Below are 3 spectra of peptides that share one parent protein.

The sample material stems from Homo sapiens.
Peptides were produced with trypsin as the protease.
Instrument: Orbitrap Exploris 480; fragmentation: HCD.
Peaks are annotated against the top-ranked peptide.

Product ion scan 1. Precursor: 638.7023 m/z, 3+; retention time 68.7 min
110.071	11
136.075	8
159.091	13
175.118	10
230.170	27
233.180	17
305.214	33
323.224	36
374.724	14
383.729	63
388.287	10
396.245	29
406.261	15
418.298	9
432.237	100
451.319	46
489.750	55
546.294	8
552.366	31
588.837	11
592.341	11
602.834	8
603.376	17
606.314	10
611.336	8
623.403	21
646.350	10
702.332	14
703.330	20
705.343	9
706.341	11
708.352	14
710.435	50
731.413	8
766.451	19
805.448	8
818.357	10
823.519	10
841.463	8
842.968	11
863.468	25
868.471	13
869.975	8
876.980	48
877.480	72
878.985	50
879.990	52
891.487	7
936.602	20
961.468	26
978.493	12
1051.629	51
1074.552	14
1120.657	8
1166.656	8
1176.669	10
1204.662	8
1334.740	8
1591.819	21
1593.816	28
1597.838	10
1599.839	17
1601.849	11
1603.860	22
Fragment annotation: immonium W 159.091; whole tag 305.214; b3^2 374.724; b1 406.261; b4^2 432.237; y1 451.319; b5^2 489.750; b6^2 546.294; y2 552.366; b2 592.341; b7^2 602.834; y3 623.403; b8^2 646.350; y4 710.435; b3-NH3 731.413; y5 823.519; b4 863.468; y6 936.602; b5-NH3 961.468; b5 978.493; y7 1051.629; b6-NH3 1074.552; y8 1166.656; a7 1176.669; b7 1204.662
Proposed sequence: (+304.21)-TWRN(+0.98)DLISATK(+304.21)
ID confidence: very strong, 99%

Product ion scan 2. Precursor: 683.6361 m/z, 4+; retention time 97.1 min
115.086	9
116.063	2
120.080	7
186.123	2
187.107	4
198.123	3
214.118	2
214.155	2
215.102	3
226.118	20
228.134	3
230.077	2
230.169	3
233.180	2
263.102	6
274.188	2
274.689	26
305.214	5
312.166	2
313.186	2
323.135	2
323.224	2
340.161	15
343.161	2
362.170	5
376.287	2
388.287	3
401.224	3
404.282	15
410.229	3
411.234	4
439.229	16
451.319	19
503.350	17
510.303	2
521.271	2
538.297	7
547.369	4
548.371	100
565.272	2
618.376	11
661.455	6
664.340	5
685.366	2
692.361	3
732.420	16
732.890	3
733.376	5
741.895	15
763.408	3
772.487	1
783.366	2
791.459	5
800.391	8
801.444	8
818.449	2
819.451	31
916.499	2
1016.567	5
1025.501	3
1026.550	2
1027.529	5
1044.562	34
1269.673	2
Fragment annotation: immonium F 120.080; internal-NV-CO 186.123; internal-VN(+0.98)-CO 187.107; internal-PQ-CO 198.123; internal-NV 214.118; internal-VN(+0.98) 215.102; internal-PQ 226.118; internal-VQ 228.134; internal-N(+0.98)N 230.077; internal-FD 263.102; y2^2 274.689; whole tag 305.214; internal-NVV 313.186; internal-PQN 340.161; internal-DVQ 343.161; internal-VFD 362.170; a1 376.287; b1 404.282; internal-PQNV 439.229; y1 451.319; b2 503.350; internal-PQNVV 538.297; y2 548.371; internal-PQPQN 565.272; b3 618.376; y3 661.455; internal-PQPQNV 664.340; internal-PQNVVF 685.366; b4 732.420; y4-NH3 772.487; a5 791.459; b5-H2O 801.444; b5 819.451; b6 916.499; a7 1016.567; b7-H2O 1026.550; b7-NH3 1027.529; b7 1044.562; b9 1269.673
Proposed sequence: (+304.21)-VVN(+0.98)NSPQPQNVVFDVQIPK(+304.21)
ID confidence: strong, 95%

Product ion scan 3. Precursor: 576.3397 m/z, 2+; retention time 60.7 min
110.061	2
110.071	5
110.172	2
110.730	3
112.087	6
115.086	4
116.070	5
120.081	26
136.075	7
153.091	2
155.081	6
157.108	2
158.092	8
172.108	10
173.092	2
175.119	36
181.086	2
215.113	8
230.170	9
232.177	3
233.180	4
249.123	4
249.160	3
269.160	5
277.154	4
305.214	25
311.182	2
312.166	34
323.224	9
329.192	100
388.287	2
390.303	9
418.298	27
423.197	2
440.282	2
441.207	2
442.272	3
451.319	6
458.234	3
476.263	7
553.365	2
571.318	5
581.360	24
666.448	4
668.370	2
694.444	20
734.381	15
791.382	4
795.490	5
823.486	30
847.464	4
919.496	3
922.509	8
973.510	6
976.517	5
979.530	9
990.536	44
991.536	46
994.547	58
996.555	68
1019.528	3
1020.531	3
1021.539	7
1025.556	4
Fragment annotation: immonium R-NH3 112.087; immonium Y 136.075; internal-PG 155.081; y1-H2O 157.108; y1-NH3 158.092; y1 175.119; y2-NH3 215.113; internal-YL-CO 249.160; internal-YL 277.154; whole tag 305.214; y3-H2O 311.182; y3-NH3 312.166; y3 329.192; a1 390.303; b1 418.298; y4-NH3 441.207; y4 458.234; a2 553.365; y5 571.318; b2 581.360; a3 666.448; b3 694.444; y6 734.381; a4 795.490; b4 823.486
Proposed sequence: (+304.21)-IYLQ(+0.98)PGR
ID confidence: very strong, 99%

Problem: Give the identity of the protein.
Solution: Inter-alpha-trypsin inhibitor heavy chain H2 (ITIH2, P19823).

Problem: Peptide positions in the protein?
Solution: VVNNSPQPQNVVFDVQIPK (94-112), IYLQPGR (198-204), TWRNDLISATK (357-367).

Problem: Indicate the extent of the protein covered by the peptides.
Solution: Coverage by residue: 37 of 946 (4%).